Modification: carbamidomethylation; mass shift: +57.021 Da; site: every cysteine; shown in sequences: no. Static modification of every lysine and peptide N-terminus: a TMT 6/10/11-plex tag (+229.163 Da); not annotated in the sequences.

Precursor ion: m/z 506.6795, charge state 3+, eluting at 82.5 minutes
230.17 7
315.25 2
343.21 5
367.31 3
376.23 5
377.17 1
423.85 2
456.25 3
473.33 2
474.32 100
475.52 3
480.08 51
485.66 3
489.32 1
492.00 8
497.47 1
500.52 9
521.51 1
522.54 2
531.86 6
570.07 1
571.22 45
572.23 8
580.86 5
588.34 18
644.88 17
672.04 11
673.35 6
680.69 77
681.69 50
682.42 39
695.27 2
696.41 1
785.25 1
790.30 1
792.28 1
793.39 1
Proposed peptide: LLDTLKK [99%]
Modified residues: only the fixed ones | Monoisotopic mass: 1517.0161 Da | Explained intensity: 42% | Bond coverage: 6 of 6 | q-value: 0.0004 | Protein match: Syntaxin-binding protein 1 (Stxbp1, O08599) | Measured neutral mass: 1517.017 Da
Peak labels: 376.23 [y1], 367.31 [y2 2+], 423.85 [y3 2+], 474.32 [y4 2+], 531.86 [y5 2+], 588.34 [y6 2+], 343.21 [b1], 456.25 [b2], 571.22 [b3], 315.25 [a1], 500.52 [prec-H2O 3+], 377.17 [y1 isotope], 572.23 [b3 isotope]

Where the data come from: This sample is of Mus musculus origin. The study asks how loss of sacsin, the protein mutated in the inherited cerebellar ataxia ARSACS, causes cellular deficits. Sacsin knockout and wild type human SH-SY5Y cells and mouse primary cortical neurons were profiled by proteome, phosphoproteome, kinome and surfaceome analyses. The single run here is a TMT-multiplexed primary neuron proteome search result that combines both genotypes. Enzyme used for proteolysis: trypsin. Fragmented using CID. Low-resolution MS/MS; allow 0.5 m/z on fragment masses.